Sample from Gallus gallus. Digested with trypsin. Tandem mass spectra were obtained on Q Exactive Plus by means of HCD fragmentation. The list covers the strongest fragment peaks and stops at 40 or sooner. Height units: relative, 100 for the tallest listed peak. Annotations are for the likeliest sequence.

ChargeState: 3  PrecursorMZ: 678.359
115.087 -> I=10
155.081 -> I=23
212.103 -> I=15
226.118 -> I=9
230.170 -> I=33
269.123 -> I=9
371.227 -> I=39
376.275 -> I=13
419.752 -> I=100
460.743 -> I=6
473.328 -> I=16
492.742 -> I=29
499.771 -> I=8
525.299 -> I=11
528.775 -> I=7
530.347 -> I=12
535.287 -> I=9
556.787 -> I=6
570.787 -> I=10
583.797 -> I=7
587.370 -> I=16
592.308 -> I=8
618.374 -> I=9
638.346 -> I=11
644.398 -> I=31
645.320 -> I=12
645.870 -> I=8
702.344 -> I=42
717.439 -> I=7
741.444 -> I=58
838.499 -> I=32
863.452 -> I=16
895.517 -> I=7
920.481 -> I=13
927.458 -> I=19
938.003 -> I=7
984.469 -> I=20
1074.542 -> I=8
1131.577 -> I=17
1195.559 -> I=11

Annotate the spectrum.
376.275 y1
473.328 y2
530.347 y3
587.370 y4
644.398 y5
741.444 y6
371.227 y6++
838.499 y7
419.752 y7++
895.517 y8
525.299 y10++
645.320 b5
702.344 b6
927.458 b8
984.469 b9
1195.559 b12
638.346 b6-CH4SO
863.452 b8-CH4SO
920.481 b9-CH4SO
1131.577 b12-CH4SO
155.081 int(GP)
212.103 int(GGP)
226.118 int(PQ)
269.123 int(GGGP)
230.170 whole tag

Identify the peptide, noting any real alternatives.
{"(tmt)-GPM(ox)GGGPQGPGGPPGGGPK(tmt)": "99%"}

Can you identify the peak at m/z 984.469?
m/z: 984.469 | Ion: b9 | Description: the first 9 residues (GPMGGGPQG), charge 1+

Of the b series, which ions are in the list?
b5, b6, b8, b9 and b12.